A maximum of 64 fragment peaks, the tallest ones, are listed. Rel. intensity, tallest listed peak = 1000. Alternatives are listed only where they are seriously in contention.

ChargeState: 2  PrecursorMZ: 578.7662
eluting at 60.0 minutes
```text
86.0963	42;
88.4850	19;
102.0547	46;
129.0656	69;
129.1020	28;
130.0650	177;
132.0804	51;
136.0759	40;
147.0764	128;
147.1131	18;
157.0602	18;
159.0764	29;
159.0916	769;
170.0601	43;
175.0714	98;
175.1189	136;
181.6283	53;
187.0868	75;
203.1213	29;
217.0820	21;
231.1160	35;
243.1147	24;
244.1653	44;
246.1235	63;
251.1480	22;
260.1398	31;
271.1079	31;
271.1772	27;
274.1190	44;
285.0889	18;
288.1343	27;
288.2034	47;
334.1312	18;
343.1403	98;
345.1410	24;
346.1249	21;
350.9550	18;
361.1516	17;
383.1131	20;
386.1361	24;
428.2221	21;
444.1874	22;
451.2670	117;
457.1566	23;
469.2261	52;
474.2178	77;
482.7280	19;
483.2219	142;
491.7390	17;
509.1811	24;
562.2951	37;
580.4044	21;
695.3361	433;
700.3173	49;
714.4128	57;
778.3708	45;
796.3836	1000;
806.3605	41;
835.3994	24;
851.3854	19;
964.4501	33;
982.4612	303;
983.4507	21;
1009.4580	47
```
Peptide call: SSWTDEYIR
Match probability: 0.99
Other possibilities: -
PTMs: none
Bonds covered: 6 of 8
Peptide ends: one end was not made by the enzyme
Order not fixed by the main ion series: D5-E6
Fragment assignments: Imm-L/I (86.0963), Imm-E (102.0547), Imm-Y (136.0759), a2 (147.0764), b2-H2O (157.0602), Imm-W (159.0916), b2 (175.0714), y1 (175.1189), internal-TD (217.0820), internal-SW-CO (246.1235), internal-WT-CO (260.1398), y2-NH3 (271.1772), internal-SW (274.1190), internal-WT (288.1343), y2 (288.2034), b3-H2O (343.1403), internal-TDE (346.1249), b3 (361.1516), b4-H2O (444.1874), y3 (451.2670), y7-H2O^2 (482.7280), y7-NH3^2 (483.2219), y7^2 (491.7390), y4-H2O (562.2951), y5 (695.3361), y6-H2O (778.3708), y6 (796.3836), y7-H2O (964.4501), y7 (982.4612)

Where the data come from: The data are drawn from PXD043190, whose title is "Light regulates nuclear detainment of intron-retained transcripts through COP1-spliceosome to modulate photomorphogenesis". The sample under study is from Arabidopsis thaliana. Recorded for this sample: genotype: DCS2 overexpression (YFP tag); treatment: immunoprecipitation bait DCS2 (YFP tag). Enzymatic digestion was performed using trypsin. Spectra from Orbitrap Fusion, fragmentation method HCD.